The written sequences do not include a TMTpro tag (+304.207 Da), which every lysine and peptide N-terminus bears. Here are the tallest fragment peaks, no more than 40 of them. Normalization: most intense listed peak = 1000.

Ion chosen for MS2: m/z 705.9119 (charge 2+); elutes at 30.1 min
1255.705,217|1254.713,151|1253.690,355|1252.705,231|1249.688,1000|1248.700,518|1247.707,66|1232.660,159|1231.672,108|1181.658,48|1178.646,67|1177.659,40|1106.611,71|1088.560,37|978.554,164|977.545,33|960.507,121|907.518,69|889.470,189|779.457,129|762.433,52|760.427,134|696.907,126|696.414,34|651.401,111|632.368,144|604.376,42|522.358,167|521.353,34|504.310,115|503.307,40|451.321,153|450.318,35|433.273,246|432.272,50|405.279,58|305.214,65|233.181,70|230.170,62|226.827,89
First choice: QAQQEAK
Match confidence: 99%
Formula: C48[13C]14H105N13[15N]4O19 | Calculated mass: 1409.8124 Da | Precursor mass error: -2.2 ppm | Share of listed intensity explained: 37% | Backbone bonds with an ion: 6 of 6 | Observed mass: 1409.809 Da | Order not fixed by the main ion series: none
Annotation:
- whole tag, 305.214
- a1, 405.279
- b1, 433.273
- y1, 451.321
- b2, 504.310
- y2, 522.358
- a3, 604.376
- b3, 632.368
- y3, 651.401
- parent-18(2+), 696.907
- b4, 760.427
- y4-17, 762.433
- y4, 779.457
- b5, 889.470
- y5, 907.518
- b6, 960.507
- y6, 978.554

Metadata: Proteins were subjected to digestion with trypsin. The instrument was Orbitrap Fusion Lumos.